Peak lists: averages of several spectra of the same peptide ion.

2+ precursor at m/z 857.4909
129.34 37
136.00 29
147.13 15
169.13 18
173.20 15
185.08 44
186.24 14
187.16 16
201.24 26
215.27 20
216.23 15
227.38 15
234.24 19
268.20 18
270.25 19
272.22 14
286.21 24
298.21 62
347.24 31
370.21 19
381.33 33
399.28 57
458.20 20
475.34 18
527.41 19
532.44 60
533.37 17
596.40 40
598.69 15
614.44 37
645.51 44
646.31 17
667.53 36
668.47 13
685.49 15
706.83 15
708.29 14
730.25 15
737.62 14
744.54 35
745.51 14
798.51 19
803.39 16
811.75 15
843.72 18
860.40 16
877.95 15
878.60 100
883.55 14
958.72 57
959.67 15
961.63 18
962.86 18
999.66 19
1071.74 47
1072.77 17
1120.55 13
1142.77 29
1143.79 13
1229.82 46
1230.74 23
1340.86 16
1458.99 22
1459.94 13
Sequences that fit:
#1 AALTQSAIDVVLGQLSK (confidence 99%)
Elemental formula: C75H132N20O25; Intensity explained: 37%; Order not shown by the fragments: A1-L3, T4-Q5
Ion assignments:
129.34 37 n/a
136.00 29 n/a
147.13 15 y1
169.13 18 n/a
173.20 15 n/a
185.08 44 n/a
186.24 14 n/a
187.16 16 n/a
201.24 26 n/a
215.27 20 n/a
216.23 15 n/a
227.38 15 n/a
234.24 19 y2
268.20 18 n/a
270.25 19 n/a
272.22 14 n/a
286.21 24 n/a
298.21 62 n/a
347.24 31 y3
370.21 19 n/a
381.33 33 n/a
399.28 57 n/a
458.20 20 n/a
475.34 18 y4
527.41 19 n/a
532.44 60 y5
533.37 17 y5 13C
596.40 40 n/a
598.69 15 n/a
614.44 37 n/a
645.51 44 y6
646.31 17 n/a
667.53 36 n/a
668.47 13 n/a
685.49 15 n/a
706.83 15 n/a
708.29 14 n/a
730.25 15 y14²⁺
737.62 14 n/a
744.54 35 y7
745.51 14 y7 13C
798.51 19 n/a
803.39 16 n/a
811.75 15 n/a
843.72 18 y8
860.40 16 n/a
877.95 15 n/a
878.60 100 n/a
883.55 14 n/a
958.72 57 y9
959.67 15 y9 13C
961.63 18 n/a
962.86 18 n/a
999.66 19 n/a
1071.74 47 y10
1072.77 17 y10 13C
1120.55 13 n/a
1142.77 29 y11
1143.79 13 y11 13C
1229.82 46 y12
1230.74 23 y12 13C
1340.86 16 y13-NH3
1458.99 22 y14
1459.94 13 y14 13C

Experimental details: Sample: Zea mays. The fragments were produced by HCD. Fragment masses are of low resolution, good to about 0.5 m/z.